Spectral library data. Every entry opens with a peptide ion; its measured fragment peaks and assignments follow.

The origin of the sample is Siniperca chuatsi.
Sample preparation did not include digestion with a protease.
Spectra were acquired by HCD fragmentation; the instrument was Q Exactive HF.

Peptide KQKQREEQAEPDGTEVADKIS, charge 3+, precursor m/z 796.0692
102.055 53 Imm-E
110.072 35
116.071 37
129.102 999
204.086 37
209.092 38
213.087 59 PD internal
219.134 45 y2
226.118 202
239.149 33 b2-H2O
240.134 89 b2-NH3
244.129 205 DK internal
257.161 47 b2
257.196 32
297.156 85
302.843 34
315.167 69 ADK internal
347.227 62 y3
428.250 41 ADKI internal
528.785 46
533.287 34 y5
549.807 37
563.799 90 b9^2
566.279 80 y11^2
614.328 33
619.316 37 b10-H2O^2
619.815 108 b10-NH3^2
628.322 567 b10^2
712.338 34
723.355 32
734.359 72 b12^2
751.718 50
754.387 35
755.049 100
755.708 77
761.051 163
771.416 32
785.330 62
787.364 63
790.060 34 precursor-H2O^3
790.399 106 precursor-NH3^3
804.384 48 b14-H2O^2
813.394 59 b14^2
814.419 36
868.905 48 b15-H2O^2
877.920 212 b15^2
892.449 41
913.436 89
919.466 62 y9
927.455 209 b16^2
942.507 35
954.466 36 b17-NH3^2
954.950 39
962.972 216 b17^2
998.493 40
999.486 57
1011.474 49 b18-H2O^2
1020.489 266 b18^2
1026.511 78
1028.999 44
1066.045 62
1084.525 68 b19^2
1131.558 141 y11
1255.638 125 b10
Conf.: almost certain, 99%

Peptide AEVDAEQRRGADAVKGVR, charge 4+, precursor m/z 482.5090
102.055 159 Imm-E
110.072 36
116.071 102
120.081 25
129.102 476
136.076 28
143.118 43
155.082 160
159.113 40
173.092 504 a2
173.109 27
175.119 144 y1
183.113 24
187.108 25
189.087 33
201.087 301 b2
201.123 52
216.202 25
221.643 55 y4-NH3^2
230.156 55 y4^2
240.135 27
315.209 76 y6^2
331.209 312 y3
342.682 29
432.489 51 y16^4
432.738 33 y16^4 M+1
434.749 71
438.256 129 y12^3
442.721 89
459.305 219 y4
465.000 31
473.501 24
478.251 32 precursor-NH3^4
499.276 47
500.233 33
504.950 384 y14^3
510.961 26
537.620 56
543.293 335 y15^3
547.971 30
549.768 130
570.315 39 EQRR internal
570.641 117
575.982 28
576.315 999 y16^3
576.421 26
605.287 42
607.656 28
607.987 39
613.327 134
614.300 75
614.792 48
619.331 476 y17^3
629.410 142 y6
648.362 24
649.809 340 b12^2
685.329 122 b13^2
720.860 100
734.862 41 b14^2
748.409 40 y14-NH3^2
762.918 27
763.404 26
771.428 24
805.921 69 y15-NH3^2
Conf.: almost certain, 99%

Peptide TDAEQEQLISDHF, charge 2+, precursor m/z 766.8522
101.071 119 Imm-Q
102.055 162 Imm-E
104.054 100
110.072 283 Imm-H
115.087 88
116.071 118
120.081 493 Imm-F
129.066 65
129.103 999
130.050 99
133.061 102
136.076 370
141.102 67
147.076 110
148.061 55
155.082 85
159.092 65
169.134 63
171.077 67
173.092 135
183.150 85
185.093 84
186.124 59
187.071 218
187.109 66
189.088 64 a2
199.108 142
201.087 159
201.123 116
204.099 146
207.114 85
213.088 99
215.140 86
215.711 58
216.099 69
217.082 300 b2
219.151 56
226.119 96
227.103 160
240.098 71
240.134 104
243.109 75
243.135 61
244.094 64
258.109 54
261.122 63
265.119 59
288.120 159 b3
303.144 110 y2
310.104 61
315.169 56
340.126 61 SDH internal
417.163 56 b4
505.205 175 y4
586.299 65
618.291 85 y5
713.378 62
910.489 62
1082.527 133
1099.527 69
1116.525 55 y9
1124.081 58
1180.619 58
1229.608 105
Conf.: almost certain, 99%